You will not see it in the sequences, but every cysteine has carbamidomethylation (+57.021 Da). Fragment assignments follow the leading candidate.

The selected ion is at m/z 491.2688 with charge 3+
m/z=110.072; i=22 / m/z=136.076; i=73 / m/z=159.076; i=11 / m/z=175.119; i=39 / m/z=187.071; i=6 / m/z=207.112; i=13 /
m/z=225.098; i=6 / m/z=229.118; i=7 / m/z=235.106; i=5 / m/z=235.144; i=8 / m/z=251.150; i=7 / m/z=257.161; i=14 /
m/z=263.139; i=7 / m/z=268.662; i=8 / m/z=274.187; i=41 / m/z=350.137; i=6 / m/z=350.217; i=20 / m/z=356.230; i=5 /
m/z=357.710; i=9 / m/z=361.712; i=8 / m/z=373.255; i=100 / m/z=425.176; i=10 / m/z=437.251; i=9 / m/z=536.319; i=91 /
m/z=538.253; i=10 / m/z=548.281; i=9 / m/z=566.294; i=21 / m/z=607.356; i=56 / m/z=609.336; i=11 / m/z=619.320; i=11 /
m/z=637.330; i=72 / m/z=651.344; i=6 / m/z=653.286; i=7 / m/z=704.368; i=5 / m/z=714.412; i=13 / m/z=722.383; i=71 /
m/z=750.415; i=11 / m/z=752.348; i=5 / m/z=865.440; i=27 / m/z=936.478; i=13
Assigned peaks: 175.119 = y1 +R | 274.187 = y2 +V | 373.255 = y3 +V | 536.319 = y4 +Y | 268.662 = y4^2 | 607.356 = y5 +A | 722.383 = y6 +D | 350.217 = b3 +VLH | 437.251 = b4 +S | 566.294 = b5 +E | 637.330 = b6 +A | 750.415 = b7 +L | 865.440 = b8 +D | 936.478 = b9 +A | 257.161 = y2-NH3 | 356.230 = y3-NH3 | 704.368 = y6-H2O | 548.281 = b5-H2O | 619.320 = b6-H2O | 609.336 = a6 | 159.076 = internal DA-CO | 187.071 = internal DA | 207.112 = internal AY-CO | 225.098 = internal HS | 229.118 = internal LD | 235.106 = internal AY | 235.144 = internal YV-CO | 251.150 = internal LH | 263.139 = internal YV | 350.137 = internal DAY | 425.176 = internal HSEA | 110.072 = imm. H | 136.076 = imm. Y
Putative IDs: {"VLHSEALDAYVVR": "secure, 99%"}
Elemental formula: C66H106N18O20; Precursor mass error: +1.0 ppm; Intensity explained: 93%; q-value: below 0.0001; From protein: CTP synthase (pyrG, A0A9R0P1N3); Neutral mass: 1470.785 Da

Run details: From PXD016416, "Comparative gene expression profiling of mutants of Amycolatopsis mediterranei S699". Taxon: Amycolatopsis mediterranei S699. Recorded for this sample: material: cells. The peptides come from proteins digested with trypsin. The experiment used Q Exactive as its mass spectrometer.